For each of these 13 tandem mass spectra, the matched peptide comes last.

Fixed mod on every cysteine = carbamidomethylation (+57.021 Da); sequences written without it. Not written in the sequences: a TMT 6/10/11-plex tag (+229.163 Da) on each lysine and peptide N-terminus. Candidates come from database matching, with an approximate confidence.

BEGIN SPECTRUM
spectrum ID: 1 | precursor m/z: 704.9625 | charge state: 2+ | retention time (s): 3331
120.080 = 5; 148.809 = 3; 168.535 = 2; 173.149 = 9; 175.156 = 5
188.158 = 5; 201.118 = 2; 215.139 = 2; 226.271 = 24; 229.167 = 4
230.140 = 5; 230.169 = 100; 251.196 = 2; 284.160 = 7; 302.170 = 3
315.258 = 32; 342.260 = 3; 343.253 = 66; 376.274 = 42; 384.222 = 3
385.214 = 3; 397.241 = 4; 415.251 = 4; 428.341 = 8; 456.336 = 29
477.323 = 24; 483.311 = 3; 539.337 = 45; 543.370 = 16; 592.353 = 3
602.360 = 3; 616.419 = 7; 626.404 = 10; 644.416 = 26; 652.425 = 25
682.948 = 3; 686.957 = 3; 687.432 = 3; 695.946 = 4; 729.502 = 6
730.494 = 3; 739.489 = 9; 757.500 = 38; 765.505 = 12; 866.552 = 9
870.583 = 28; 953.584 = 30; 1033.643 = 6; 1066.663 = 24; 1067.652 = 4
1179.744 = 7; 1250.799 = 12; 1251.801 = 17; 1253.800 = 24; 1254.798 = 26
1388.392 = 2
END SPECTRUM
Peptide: LISTLIYK (prob. 99%)
Labelled peaks:
m/z 376.274: y1
m/z 539.337: y2
m/z 652.425: y3
m/z 765.505: y4
m/z 866.552: y5
m/z 953.584: y6
m/z 1066.663: y7
m/z 343.253: b1
m/z 456.336: b2
m/z 543.370: b3
m/z 644.416: b4
m/z 757.500: b5
m/z 870.583: b6
m/z 1033.643: b7
m/z 626.404: b4-H2O
m/z 739.489: b5-H2O
m/z 315.258: a1
m/z 428.341: a2
m/z 616.419: a4
m/z 729.502: a5
m/z 215.139: TL internal
m/z 284.160: IST-H2O internal
m/z 302.170: IST internal
m/z 415.251: ISTL internal
m/z 230.169: cleaved tag

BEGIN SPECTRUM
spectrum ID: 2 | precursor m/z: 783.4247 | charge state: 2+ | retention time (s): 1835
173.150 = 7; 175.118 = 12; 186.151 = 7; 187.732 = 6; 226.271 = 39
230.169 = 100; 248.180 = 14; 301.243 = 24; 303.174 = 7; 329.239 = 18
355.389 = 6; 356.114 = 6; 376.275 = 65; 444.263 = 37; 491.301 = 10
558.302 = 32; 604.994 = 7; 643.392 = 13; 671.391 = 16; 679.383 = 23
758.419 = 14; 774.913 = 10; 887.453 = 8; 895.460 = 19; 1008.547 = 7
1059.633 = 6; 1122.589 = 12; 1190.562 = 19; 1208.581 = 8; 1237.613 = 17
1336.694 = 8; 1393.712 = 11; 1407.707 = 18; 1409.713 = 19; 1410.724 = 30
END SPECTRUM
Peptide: VDNISESTDK (prob. 99%)
Labelled peaks:
m/z 376.275: y1
m/z 491.301: y2
m/z 679.383: y4
m/z 895.460: y6
m/z 1008.547: y7
m/z 1122.589: y8
m/z 1237.613: y9
m/z 329.239: b1
m/z 444.263: b2
m/z 558.302: b3
m/z 671.391: b4
m/z 758.419: b5
m/z 887.453: b6
m/z 1190.562: b9
m/z 301.243: a1
m/z 643.392: a4
m/z 774.913: parent-NH3++
m/z 230.169: cleaved tag

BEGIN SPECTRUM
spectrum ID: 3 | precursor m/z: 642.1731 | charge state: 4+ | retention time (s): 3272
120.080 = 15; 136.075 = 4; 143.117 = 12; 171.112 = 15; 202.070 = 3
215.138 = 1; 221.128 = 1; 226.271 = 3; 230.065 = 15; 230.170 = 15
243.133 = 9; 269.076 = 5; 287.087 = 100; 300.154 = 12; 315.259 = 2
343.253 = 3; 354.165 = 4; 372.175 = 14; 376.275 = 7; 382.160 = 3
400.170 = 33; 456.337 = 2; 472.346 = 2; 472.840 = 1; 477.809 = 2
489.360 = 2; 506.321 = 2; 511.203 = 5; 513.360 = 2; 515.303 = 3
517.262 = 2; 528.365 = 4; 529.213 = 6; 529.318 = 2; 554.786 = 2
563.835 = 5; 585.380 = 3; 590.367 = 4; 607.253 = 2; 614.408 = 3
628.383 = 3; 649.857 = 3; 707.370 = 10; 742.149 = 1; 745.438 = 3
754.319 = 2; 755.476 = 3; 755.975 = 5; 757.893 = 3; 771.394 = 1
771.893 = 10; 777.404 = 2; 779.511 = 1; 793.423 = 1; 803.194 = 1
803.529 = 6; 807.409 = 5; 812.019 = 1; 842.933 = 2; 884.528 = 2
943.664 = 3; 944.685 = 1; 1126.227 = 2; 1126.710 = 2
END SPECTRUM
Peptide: LLEIKPEVELPLKK (prob. 90%)
Labelled peaks:
m/z 376.275: y1
m/z 943.664: y4
m/z 472.346: y4++
m/z 755.975: y9++
m/z 343.253: b1
m/z 456.337: b2
m/z 585.380: b3
m/z 528.365: b5++
m/z 755.476: b9++
m/z 812.019: b10++
m/z 315.259: a1
m/z 230.170: cleaved tag

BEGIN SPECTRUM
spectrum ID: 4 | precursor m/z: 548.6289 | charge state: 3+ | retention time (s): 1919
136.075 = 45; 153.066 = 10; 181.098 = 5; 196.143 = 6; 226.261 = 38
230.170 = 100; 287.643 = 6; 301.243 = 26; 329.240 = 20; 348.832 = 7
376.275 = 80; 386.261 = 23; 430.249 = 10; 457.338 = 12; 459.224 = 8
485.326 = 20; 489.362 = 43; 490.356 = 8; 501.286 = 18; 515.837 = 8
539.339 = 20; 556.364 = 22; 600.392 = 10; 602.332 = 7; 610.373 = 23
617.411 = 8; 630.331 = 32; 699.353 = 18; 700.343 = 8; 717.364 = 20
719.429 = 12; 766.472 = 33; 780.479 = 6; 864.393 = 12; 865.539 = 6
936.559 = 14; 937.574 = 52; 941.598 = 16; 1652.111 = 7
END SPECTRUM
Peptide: AEAESM(ox)YQIK (prob. 99%)
Labelled peaks:
m/z 376.275: y1
m/z 489.362: y2
m/z 617.411: y3
m/z 780.479: y4
m/z 430.249: b2
m/z 501.286: b3
m/z 630.331: b4
m/z 717.364: b5
m/z 864.393: b6
m/z 600.392: y3-NH3
m/z 699.353: b5-H2O
m/z 602.332: a4
m/z 136.075: Y immonium
m/z 230.170: cleaved tag

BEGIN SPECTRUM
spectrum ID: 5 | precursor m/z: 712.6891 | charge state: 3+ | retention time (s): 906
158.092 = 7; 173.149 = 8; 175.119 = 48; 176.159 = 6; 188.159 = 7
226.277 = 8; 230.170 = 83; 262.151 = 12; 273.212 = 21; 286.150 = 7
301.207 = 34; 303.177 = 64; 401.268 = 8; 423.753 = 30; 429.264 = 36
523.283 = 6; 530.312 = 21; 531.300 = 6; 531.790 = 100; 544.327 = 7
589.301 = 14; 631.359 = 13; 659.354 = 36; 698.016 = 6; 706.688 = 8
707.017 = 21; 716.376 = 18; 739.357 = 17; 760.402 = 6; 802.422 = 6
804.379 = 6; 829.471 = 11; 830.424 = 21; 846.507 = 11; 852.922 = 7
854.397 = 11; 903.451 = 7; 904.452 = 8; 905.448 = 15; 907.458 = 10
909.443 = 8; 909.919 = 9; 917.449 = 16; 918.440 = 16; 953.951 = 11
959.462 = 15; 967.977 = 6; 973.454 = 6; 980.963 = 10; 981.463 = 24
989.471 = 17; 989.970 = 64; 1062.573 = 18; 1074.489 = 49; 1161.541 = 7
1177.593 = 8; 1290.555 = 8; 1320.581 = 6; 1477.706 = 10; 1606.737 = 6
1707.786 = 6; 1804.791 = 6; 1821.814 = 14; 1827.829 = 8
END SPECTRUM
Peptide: AQTEGNEDSEGKEQR (prob. 99%)
Labelled peaks:
m/z 175.119: y1
m/z 303.177: y2
m/z 846.507: y5
m/z 423.753: y5++
m/z 1062.573: y7
m/z 531.790: y7++
m/z 1177.593: y8
m/z 589.301: y8++
m/z 1477.706: y11
m/z 739.357: y11++
m/z 1606.737: y12
m/z 1707.786: y13
m/z 854.397: y13++
m/z 918.440: y14++
m/z 301.207: b1
m/z 429.264: b2
m/z 530.312: b3
m/z 659.354: b4
m/z 716.376: b5
m/z 830.424: b6
m/z 959.462: b7
m/z 1074.489: b8
m/z 1290.555: b10
m/z 852.922: b12++
m/z 917.449: b13++
m/z 981.463: b14++
m/z 158.092: y1-NH3
m/z 286.150: y2-NH3
m/z 829.471: y5-NH3
m/z 523.283: y7-NH3++
m/z 909.919: y14-NH3++
m/z 273.212: a1
m/z 401.268: a2
m/z 631.359: a4
m/z 802.422: a6
m/z 706.688: parent-H2O+++
m/z 707.017: parent-NH3+++
m/z 544.327: EGK internal
m/z 230.170: cleaved tag

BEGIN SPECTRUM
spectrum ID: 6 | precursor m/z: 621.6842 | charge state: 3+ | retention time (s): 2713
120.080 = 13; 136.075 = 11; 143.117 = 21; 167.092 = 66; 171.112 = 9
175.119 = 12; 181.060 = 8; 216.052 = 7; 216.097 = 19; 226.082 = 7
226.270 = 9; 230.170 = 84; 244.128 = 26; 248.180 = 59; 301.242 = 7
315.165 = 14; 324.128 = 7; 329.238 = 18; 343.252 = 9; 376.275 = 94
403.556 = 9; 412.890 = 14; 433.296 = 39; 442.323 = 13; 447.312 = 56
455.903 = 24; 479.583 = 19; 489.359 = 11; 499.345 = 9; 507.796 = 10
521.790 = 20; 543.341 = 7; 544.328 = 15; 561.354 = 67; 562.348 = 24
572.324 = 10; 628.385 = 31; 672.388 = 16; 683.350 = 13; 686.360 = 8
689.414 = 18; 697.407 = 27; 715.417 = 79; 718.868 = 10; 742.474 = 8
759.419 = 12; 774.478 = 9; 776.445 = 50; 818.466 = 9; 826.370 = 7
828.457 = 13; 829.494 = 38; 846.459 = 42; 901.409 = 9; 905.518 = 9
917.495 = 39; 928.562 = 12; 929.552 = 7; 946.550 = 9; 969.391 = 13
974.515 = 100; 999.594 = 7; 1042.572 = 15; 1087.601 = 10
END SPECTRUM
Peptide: VLGESMAGISQNAK (prob. 99%)
Labelled peaks:
m/z 376.275: y1
m/z 447.312: y2
m/z 561.354: y3
m/z 689.414: y4
m/z 776.445: y5
m/z 946.550: y7
m/z 329.238: b1
m/z 442.323: b2
m/z 499.345: b3
m/z 628.385: b4
m/z 715.417: b5
m/z 846.459: b6
m/z 917.495: b7
m/z 974.515: b8
m/z 1087.601: b9
m/z 543.341: y3-H2O
m/z 544.328: y3-NH3
m/z 672.388: y4-NH3
m/z 759.419: y5-NH3
m/z 697.407: b5-H2O
m/z 301.242: a1
m/z 818.466: a6
m/z 143.117: LG-CO internal
m/z 171.112: LG internal
m/z 216.097: SQ internal
m/z 230.170: cleaved tag

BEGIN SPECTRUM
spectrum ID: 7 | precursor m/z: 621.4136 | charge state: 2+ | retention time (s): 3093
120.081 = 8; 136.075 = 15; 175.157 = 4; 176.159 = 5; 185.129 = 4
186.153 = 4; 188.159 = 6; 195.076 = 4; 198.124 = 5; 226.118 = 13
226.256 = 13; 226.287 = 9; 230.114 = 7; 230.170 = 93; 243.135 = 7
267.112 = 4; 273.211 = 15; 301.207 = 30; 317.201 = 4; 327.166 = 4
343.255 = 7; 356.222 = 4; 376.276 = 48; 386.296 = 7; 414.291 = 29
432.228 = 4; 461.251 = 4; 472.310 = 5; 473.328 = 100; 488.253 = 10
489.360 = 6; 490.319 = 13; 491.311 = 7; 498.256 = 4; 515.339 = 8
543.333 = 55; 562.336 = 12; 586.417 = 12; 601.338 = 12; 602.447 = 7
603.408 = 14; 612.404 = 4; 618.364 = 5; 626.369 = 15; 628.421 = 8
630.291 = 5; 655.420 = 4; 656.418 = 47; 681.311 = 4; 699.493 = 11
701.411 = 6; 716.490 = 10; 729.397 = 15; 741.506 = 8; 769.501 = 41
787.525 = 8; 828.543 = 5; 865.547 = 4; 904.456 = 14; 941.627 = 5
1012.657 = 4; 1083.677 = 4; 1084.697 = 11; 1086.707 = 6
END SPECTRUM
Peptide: ALELLPK (prob. 99%)
Labelled peaks:
m/z 376.276: y1
m/z 473.328: y2
m/z 586.417: y3
m/z 699.493: y4
m/z 828.543: y5
m/z 941.627: y6
m/z 301.207: b1
m/z 414.291: b2
m/z 543.333: b3
m/z 656.418: b4
m/z 769.501: b5
m/z 273.211: a1
m/z 386.296: a2
m/z 515.339: a3
m/z 628.421: a4
m/z 741.506: a5
m/z 612.404: parent-H2O++
m/z 243.135: LE internal
m/z 230.170: cleaved tag

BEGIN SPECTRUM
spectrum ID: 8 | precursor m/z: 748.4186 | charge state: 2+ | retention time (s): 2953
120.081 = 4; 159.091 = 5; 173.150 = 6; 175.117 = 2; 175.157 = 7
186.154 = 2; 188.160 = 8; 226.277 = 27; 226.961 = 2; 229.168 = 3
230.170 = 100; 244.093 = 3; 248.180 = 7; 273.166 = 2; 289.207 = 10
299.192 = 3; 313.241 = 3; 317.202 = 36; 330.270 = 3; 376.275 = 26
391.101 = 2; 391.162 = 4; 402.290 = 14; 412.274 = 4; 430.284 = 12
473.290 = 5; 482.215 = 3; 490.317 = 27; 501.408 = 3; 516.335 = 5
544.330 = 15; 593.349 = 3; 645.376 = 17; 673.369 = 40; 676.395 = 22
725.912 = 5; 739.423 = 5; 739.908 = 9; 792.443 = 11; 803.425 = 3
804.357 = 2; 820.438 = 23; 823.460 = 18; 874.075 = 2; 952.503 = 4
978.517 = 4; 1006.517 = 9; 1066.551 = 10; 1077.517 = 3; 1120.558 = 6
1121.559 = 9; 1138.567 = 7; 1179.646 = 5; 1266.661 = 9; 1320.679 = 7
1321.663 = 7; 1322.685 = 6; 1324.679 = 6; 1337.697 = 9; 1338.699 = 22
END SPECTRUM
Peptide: SINEFWNK (prob. 99%)
Labelled peaks:
m/z 376.275: y1
m/z 490.317: y2
m/z 676.395: y3
m/z 823.460: y4
m/z 952.503: y5
m/z 1066.551: y6
m/z 1179.646: y7
m/z 317.202: b1
m/z 430.284: b2
m/z 544.330: b3
m/z 673.369: b4
m/z 820.438: b5
m/z 1006.517: b6
m/z 1120.558: b7
m/z 473.290: y2-NH3
m/z 412.274: b2-H2O
m/z 289.207: a1
m/z 402.290: a2
m/z 516.335: a3
m/z 645.376: a4
m/z 792.443: a5
m/z 978.517: a6
m/z 739.908: parent-NH3++
m/z 244.093: NE internal
m/z 391.162: NEF internal
m/z 120.081: F immonium
m/z 159.091: W immonium
m/z 230.170: cleaved tag

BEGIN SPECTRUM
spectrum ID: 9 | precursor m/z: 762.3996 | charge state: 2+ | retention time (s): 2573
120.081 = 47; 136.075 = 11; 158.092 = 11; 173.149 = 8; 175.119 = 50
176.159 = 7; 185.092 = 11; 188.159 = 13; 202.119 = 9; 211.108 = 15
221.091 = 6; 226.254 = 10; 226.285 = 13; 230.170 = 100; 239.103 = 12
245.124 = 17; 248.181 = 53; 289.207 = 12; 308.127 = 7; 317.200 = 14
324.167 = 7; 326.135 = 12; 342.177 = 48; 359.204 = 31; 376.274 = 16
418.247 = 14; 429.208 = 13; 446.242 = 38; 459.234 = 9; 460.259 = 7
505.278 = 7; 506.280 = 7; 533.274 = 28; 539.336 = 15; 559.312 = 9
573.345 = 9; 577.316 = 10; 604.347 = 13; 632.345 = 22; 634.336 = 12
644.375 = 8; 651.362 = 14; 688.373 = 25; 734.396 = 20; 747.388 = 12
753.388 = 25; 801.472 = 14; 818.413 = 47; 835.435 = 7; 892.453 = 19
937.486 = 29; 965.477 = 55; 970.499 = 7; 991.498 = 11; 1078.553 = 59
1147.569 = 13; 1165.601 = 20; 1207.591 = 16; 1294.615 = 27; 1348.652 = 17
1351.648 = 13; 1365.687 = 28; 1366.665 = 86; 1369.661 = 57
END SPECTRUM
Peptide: SESVEGFLSPSR (prob. 99%)
Labelled peaks:
m/z 175.119: y1
m/z 359.204: y3
m/z 559.312: y5
m/z 892.453: y8
m/z 1207.591: y11
m/z 317.200: b1
m/z 446.242: b2
m/z 533.274: b3
m/z 632.345: b4
m/z 818.413: b6
m/z 965.477: b7
m/z 1078.553: b8
m/z 1165.601: b9
m/z 158.092: y1-NH3
m/z 245.124: y2-NH3
m/z 342.177: y3-NH3
m/z 429.208: y4-NH3
m/z 688.373: y6-H2O
m/z 1147.569: b9-H2O
m/z 289.207: a1
m/z 418.247: a2
m/z 505.278: a3
m/z 604.347: a4
m/z 937.486: a7
m/z 753.388: parent-H2O++
m/z 185.092: SP internal
m/z 120.081: F immonium
m/z 230.170: cleaved tag

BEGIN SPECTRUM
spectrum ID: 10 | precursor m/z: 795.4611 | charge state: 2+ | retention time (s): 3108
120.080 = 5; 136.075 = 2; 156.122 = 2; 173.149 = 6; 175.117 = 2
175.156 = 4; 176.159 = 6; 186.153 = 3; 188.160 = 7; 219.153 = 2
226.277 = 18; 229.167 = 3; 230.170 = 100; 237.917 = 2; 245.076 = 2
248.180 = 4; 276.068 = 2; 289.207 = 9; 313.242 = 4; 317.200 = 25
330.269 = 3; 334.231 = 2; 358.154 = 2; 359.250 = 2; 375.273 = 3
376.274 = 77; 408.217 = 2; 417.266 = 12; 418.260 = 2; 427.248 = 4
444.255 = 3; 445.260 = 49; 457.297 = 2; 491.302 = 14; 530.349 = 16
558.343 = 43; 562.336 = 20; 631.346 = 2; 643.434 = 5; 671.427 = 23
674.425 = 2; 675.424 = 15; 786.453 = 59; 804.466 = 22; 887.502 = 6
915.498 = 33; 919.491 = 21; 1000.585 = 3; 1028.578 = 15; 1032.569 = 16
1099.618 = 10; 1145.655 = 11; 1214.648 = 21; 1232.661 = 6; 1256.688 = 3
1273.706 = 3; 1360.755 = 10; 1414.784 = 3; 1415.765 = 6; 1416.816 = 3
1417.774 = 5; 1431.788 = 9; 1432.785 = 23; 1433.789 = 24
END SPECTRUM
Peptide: SQLIDELADK (prob. 99%)
Labelled peaks:
m/z 376.274: y1
m/z 491.302: y2
m/z 562.336: y3
m/z 675.424: y4
m/z 804.466: y5
m/z 919.491: y6
m/z 1032.569: y7
m/z 1145.655: y8
m/z 1273.706: y9
m/z 317.200: b1
m/z 445.260: b2
m/z 558.343: b3
m/z 671.427: b4
m/z 786.453: b5
m/z 915.498: b6
m/z 1028.578: b7
m/z 1099.618: b8
m/z 1214.648: b9
m/z 359.250: y1-NH3
m/z 1256.688: y9-NH3
m/z 427.248: b2-H2O
m/z 289.207: a1
m/z 417.266: a2
m/z 530.349: a3
m/z 643.434: a4
m/z 887.502: a6
m/z 1000.585: a7
m/z 245.076: DE internal
m/z 230.170: cleaved tag

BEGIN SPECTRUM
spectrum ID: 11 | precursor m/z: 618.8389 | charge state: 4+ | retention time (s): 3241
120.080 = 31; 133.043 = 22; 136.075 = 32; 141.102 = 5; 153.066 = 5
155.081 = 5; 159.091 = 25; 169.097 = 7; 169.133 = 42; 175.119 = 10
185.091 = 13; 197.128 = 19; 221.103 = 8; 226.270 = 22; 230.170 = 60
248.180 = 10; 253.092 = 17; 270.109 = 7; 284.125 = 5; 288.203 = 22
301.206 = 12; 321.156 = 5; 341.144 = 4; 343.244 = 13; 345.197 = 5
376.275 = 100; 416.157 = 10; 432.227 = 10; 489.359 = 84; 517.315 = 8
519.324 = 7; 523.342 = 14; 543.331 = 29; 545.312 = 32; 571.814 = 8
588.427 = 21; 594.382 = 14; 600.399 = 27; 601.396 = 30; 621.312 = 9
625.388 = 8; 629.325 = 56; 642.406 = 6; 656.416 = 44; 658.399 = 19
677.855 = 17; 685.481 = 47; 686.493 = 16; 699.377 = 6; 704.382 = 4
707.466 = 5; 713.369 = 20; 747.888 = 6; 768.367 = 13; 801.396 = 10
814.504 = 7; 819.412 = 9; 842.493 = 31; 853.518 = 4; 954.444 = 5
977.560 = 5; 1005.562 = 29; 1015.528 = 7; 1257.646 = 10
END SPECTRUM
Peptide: AIELWYHDPACTTPVLK (prob. 99%)
Labelled peaks:
m/z 376.275: y1
m/z 489.359: y2
m/z 588.427: y3
m/z 685.481: y4
m/z 343.244: y4++
m/z 301.206: b1
m/z 543.331: b3
m/z 656.416: b4
m/z 842.493: b5
m/z 1005.562: b6
m/z 571.814: b7++
m/z 1257.646: b8
m/z 629.325: b8++
m/z 677.855: b9++
m/z 713.369: b10++
m/z 814.504: a5
m/z 977.560: a6
m/z 141.102: PA-CO internal
m/z 169.097: PA internal
m/z 169.133: PV-CO internal
m/z 197.128: PV internal
m/z 253.092: HD internal
m/z 284.125: DPA internal
m/z 416.157: YHD internal
m/z 133.043: C(cam) immonium
m/z 136.075: Y immonium
m/z 159.091: W immonium
m/z 230.170: cleaved tag

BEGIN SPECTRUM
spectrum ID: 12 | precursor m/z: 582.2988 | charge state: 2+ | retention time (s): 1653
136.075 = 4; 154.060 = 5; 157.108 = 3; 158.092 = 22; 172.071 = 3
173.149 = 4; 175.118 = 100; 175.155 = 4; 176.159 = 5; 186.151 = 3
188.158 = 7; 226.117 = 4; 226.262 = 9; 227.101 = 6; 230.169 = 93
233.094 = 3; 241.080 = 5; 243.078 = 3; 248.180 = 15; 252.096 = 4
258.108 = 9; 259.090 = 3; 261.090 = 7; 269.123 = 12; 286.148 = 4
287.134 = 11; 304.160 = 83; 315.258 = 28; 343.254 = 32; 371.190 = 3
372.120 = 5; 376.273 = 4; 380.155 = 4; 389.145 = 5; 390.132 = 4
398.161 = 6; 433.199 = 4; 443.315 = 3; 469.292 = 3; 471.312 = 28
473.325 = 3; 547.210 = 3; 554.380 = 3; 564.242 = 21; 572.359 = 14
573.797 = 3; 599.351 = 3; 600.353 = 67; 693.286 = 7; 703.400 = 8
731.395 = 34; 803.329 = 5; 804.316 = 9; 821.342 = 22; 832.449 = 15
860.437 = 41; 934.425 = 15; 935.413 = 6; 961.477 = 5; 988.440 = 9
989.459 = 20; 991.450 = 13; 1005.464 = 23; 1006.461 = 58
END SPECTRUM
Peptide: IQEMEER (prob. 99%)
Labelled peaks:
m/z 175.118: y1
m/z 304.160: y2
m/z 433.199: y3
m/z 564.242: y4
m/z 693.286: y5
m/z 821.342: y6
m/z 343.254: b1
m/z 471.312: b2
m/z 600.353: b3
m/z 731.395: b4
m/z 860.437: b5
m/z 157.108: y1-H2O
m/z 158.092: y1-NH3
m/z 286.148: y2-H2O
m/z 287.134: y2-NH3
m/z 803.329: y6-H2O
m/z 804.316: y6-NH3
m/z 315.258: a1
m/z 443.315: a2
m/z 572.359: a3
m/z 703.400: a4
m/z 233.094: EM-CO internal
m/z 241.080: EE-H2O internal
m/z 243.078: EM-H2O internal
m/z 258.108: QE internal
m/z 259.090: EE internal
m/z 261.090: EM internal
m/z 372.120: EME-H2O internal
m/z 389.145: QEM internal
m/z 390.132: EME internal
m/z 230.169: cleaved tag

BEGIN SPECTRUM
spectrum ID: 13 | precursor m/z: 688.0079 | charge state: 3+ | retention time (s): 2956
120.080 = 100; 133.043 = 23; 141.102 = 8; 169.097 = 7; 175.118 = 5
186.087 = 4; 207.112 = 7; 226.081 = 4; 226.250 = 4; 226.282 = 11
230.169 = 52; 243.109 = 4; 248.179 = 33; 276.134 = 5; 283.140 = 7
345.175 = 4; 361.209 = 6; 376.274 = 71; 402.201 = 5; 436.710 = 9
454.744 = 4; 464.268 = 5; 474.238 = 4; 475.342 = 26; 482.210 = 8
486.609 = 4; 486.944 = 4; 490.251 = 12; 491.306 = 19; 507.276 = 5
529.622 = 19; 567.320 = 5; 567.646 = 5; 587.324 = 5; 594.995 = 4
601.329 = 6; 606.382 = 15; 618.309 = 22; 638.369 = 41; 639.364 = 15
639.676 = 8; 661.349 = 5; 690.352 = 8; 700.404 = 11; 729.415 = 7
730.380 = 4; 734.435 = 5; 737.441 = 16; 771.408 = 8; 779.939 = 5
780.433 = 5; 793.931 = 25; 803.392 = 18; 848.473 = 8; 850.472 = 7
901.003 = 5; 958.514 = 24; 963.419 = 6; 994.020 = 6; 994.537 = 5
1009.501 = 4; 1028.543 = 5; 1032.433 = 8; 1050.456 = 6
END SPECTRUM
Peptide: MEQANCSFQVFDK (prob. 99%)
Labelled peaks:
m/z 376.274: y1
m/z 491.306: y2
m/z 638.369: y3
m/z 737.441: y4
m/z 361.209: b1
m/z 490.251: b2
m/z 618.309: b3
m/z 803.392: b5
m/z 963.419: b6
m/z 1050.456: b7
m/z 848.473: y5-NH3
m/z 1032.433: b7-H2O
m/z 186.087: AN internal
m/z 276.134: FQ internal
m/z 120.080: F immonium
m/z 133.043: C(cam) immonium
m/z 230.169: cleaved tag

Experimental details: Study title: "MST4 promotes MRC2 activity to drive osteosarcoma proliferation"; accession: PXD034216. Sample: Homo sapiens. Sample conditions: strain: SaOS-2; material: osteosarcoma cells; tmt mix: MST4 overexpression and empty vector control, three replicates each. Protease: trypsin. Data were collected with HCD fragmentation on Orbitrap Fusion.